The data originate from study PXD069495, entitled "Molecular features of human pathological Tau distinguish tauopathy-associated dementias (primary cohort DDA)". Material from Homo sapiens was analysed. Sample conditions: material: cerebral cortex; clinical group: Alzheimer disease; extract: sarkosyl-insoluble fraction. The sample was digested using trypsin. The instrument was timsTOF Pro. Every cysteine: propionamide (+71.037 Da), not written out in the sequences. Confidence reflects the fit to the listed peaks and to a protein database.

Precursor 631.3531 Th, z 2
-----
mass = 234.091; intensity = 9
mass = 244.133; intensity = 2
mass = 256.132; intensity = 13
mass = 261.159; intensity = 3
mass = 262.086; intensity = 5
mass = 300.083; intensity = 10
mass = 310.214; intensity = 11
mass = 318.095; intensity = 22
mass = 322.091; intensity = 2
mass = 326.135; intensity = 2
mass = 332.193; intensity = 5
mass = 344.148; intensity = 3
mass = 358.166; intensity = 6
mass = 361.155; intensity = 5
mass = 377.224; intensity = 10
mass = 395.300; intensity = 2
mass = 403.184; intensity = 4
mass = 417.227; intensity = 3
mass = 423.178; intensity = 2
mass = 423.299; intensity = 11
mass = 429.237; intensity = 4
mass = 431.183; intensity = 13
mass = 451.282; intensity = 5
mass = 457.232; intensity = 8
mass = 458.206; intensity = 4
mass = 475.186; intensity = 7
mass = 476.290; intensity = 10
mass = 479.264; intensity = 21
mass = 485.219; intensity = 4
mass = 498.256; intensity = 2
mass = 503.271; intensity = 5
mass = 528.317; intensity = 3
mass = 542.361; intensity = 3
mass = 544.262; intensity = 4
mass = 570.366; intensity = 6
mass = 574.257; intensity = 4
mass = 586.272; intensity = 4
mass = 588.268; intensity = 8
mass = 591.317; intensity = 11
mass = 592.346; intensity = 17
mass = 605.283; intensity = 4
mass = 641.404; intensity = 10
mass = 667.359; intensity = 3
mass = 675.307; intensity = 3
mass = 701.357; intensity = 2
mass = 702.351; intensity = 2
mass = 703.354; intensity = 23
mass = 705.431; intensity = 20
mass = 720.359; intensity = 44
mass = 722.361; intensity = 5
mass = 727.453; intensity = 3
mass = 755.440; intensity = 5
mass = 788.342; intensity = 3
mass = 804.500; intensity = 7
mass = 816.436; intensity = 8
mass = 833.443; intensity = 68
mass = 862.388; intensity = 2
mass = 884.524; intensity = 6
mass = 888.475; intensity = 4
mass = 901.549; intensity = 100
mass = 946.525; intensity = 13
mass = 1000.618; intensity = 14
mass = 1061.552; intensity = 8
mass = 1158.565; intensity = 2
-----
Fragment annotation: 261.159 = y2 +NK, 332.193 = y3 +A, 479.264 = y4 +F, 592.346 = y5 +I, 705.431 = y6 +L, 804.500 = y7 +V, 901.549 = y8 +P, 451.282 = y8^2, 1000.618 = y9 +V, 262.086 = b2 +SC, 361.155 = b3 +V, 458.206 = b4 +P, 244.133 = y2-NH3, 884.524 = y8-NH3, 234.091 = a2, 310.214 = PVL internal, 423.299 = PVLI internal, 570.366 = PVLIF internal, 641.404 = PVLIFA internal
Assignment: SCVPVLIFANK
Confidence in the match: near certain
Also possible: nothing close
PTMs: only the fixed ones
Formula: C58H96N14O15S
Error: +1.3 ppm
Bonds covered: 8 of 10
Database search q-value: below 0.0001
From protein: ADP-ribosylation factor-like protein 3 (ARL3, P36405)
Cleavage: one end was not made by the enzyme
Stretches of unproven order: S1-C2, N10-K11